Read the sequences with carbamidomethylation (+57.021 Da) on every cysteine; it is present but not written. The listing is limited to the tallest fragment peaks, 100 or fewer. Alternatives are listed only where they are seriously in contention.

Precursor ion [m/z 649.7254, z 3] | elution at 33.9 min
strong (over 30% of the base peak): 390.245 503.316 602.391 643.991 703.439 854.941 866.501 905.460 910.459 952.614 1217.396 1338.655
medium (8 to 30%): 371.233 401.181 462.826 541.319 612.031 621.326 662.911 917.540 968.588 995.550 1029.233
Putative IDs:
* IKELKGLGLEYTVISVGK (0.90)
Modifications: none
Error: +4.7 ppm
Backbone bonds with an ion: 7 of 17
Peak identities:
503.32,y_5+
602.39,y_6+
703.44,y_7+
866.50,y_8+
995.55,y_9+
917.54,y_17++
612.03,y_17+++
371.23,b_3+
952.61,b_9+

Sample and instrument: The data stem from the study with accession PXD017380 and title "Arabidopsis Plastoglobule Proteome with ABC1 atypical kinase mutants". Sampled organism(s): Arabidopsis thaliana. Sample details: strain: Col-0; time: 2.5 weeks growth; medium: soil, 16 hour photoperiod. Proteolysis: trypsin. Acquired on Q Exactive.